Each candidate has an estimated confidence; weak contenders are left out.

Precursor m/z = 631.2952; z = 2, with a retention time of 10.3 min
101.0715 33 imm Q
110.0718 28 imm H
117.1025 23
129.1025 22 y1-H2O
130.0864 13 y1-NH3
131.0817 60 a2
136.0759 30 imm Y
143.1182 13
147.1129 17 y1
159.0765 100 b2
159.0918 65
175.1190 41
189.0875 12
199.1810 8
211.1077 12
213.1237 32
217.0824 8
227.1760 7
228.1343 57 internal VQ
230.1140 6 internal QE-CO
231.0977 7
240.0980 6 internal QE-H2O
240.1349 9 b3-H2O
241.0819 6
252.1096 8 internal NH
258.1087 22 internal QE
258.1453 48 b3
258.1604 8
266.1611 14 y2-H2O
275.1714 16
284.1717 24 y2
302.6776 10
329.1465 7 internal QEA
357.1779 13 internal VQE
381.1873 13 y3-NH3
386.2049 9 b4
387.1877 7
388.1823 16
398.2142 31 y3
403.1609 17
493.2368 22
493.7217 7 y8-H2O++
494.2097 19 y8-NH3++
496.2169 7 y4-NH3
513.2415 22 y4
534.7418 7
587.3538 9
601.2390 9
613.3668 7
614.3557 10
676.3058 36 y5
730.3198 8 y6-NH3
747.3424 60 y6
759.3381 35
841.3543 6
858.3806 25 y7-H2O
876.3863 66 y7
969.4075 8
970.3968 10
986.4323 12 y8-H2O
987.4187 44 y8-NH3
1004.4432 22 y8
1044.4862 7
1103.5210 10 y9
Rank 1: SAVQEAYDNHK
ID confidence: very high, 99%
Mods: none
Elemental formula: C53H80N16O20
Theoretical neutral mass: 1260.5735 Da
Error: +1.9 ppm
Explained intensity: 67%
Cleavages seen: 9 of 10
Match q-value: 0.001
Neutral mass: 1260.576 Da
Order not shown by the fragments: S1-A2

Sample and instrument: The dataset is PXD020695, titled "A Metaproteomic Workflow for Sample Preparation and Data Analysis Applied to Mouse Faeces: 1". Sample conditions: organism: mouse gut metagenome; material: faeces. Proteins were subjected to digestion with trypsin. Note that the data were acquired on Q Exactive HF with HCD fragmentation.